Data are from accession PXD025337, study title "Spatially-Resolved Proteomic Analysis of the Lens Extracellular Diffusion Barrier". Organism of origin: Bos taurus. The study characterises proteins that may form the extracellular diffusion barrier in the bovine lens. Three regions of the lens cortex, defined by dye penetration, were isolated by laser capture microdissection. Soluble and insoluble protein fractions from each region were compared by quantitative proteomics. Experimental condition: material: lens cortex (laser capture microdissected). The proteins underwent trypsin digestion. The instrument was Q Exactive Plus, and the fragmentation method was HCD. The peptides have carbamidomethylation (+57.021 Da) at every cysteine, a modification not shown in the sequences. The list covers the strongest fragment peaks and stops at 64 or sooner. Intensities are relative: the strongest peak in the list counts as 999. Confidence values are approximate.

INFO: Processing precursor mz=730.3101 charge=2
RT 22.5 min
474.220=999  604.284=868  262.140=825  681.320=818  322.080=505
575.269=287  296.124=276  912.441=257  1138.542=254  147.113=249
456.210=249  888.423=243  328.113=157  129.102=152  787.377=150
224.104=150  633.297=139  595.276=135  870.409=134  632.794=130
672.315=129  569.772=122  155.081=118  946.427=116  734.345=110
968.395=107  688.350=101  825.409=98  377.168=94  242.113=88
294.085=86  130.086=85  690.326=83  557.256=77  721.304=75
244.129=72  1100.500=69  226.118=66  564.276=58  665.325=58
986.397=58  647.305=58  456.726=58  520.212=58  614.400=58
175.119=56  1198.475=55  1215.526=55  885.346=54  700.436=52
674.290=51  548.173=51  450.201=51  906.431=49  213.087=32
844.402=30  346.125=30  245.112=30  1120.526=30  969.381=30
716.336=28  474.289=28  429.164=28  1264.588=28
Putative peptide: PGS[Phospho]PESHLTPDDK
Reliability: 0.99
Theoretical neutral mass: 1458.6028 Da
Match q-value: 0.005
From protein: Lengsin (LGSN, F1MZE0)
Organism: Bos taurus
Neutral mass: 1458.606 Da
Specificity: one end was not made by the enzyme
Fragment ions:
474.220=999 [y4]  604.284=868 [y11-H3PO4++]  262.140=825 [y2]  681.320=818 [prec-H3PO4++]  322.080=505 [b3]
575.269=287 [y5]  296.124=276 [none]  912.441=257 [y8]  1138.542=254 [y10]  147.113=249 [y1]
456.210=249 [y4-H2O]  888.423=243 [b9-H3PO4]  328.113=157 [internal PDD]  129.102=152 [y1-H2O]  787.377=150 [b8-H3PO4]
224.104=150 [b3-H3PO4]  633.297=139 [y12-H3PO4++ iso1]  595.276=135 [none]  870.409=134 [none]  632.794=130 [y12-H3PO4++]
672.315=129 [none]  569.772=122 [y10++]  155.081=118 [b2]  946.427=116 [none]  734.345=110 [none]
968.395=107 [b9-H2O]  688.350=101 [y6]  825.409=98 [y7]  377.168=94 [y3]  242.113=88 [none]
294.085=86 [a3]  130.086=85 [y1-NH3]  690.326=83 [none]  557.256=77 [y5-H2O]  721.304=75 [prec-H2O++]
244.129=72 [y2-H2O]  1100.500=69 [b11-H3PO4]  226.118=66 [none]  564.276=58 [internal PESHL]  665.325=58 [internal PESHLT]
986.397=58 [b9]  647.305=58 [none]  456.726=58 [y8++]  520.212=58 [none]  614.400=58 [none]
175.119=56 [none]  1198.475=55 [b11]  1215.526=55 [b12-H3PO4]  885.346=54 [b8]  700.436=52 [none]
674.290=51 [b7-H3PO4]  548.173=51 [b5]  450.201=51 [b5-H3PO4]  906.431=49 [none]  213.087=32 [internal PD]
844.402=30 [none]  346.125=30 [none]  245.112=30 [y2-NH3]  1120.526=30 [y10-H2O]  969.381=30 [none]
716.336=28 [none]  474.289=28 [none]  429.164=28 [internal TPDD]  1264.588=28 [y12-H3PO4]